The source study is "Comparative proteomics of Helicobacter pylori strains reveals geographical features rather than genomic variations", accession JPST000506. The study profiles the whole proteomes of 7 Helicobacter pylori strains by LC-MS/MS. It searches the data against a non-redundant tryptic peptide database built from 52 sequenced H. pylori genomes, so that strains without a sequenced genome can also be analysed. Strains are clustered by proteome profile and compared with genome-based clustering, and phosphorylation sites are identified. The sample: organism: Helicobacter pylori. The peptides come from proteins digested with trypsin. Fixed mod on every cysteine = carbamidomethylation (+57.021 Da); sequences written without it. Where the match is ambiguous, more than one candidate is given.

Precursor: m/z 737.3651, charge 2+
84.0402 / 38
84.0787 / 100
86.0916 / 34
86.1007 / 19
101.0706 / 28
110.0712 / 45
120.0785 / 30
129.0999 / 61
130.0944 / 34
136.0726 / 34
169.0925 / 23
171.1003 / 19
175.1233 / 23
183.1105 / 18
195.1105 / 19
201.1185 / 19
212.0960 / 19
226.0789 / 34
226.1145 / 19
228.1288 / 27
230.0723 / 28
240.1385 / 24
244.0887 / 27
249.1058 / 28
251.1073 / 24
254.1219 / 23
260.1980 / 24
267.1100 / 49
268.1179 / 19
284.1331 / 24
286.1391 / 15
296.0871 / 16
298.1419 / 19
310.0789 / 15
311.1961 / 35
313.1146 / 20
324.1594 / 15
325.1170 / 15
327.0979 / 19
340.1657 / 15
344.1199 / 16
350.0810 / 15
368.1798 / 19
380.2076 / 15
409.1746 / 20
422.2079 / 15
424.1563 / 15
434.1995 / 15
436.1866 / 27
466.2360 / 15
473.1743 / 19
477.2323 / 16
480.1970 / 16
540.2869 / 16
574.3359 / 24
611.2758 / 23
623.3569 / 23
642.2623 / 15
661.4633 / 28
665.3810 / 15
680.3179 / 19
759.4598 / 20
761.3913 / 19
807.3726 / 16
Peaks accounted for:
y2 260.1980
y7 759.4598
y7²⁺ 380.2076
y12²⁺ 680.3179
b2 230.0723
b3 344.1199
b4 473.1743
y1-H2O 129.0999
b3-NH3 327.0979
Imm-K-NH3 84.0787
Top hit: NDNEIENSLNALK
Confidence in the match: probable
Modifications: none; Molecular formula: C60H100N18O25; Matched intensity: 21%; Residues the ladder does not order: I5-E6, N7-A11, L12-K13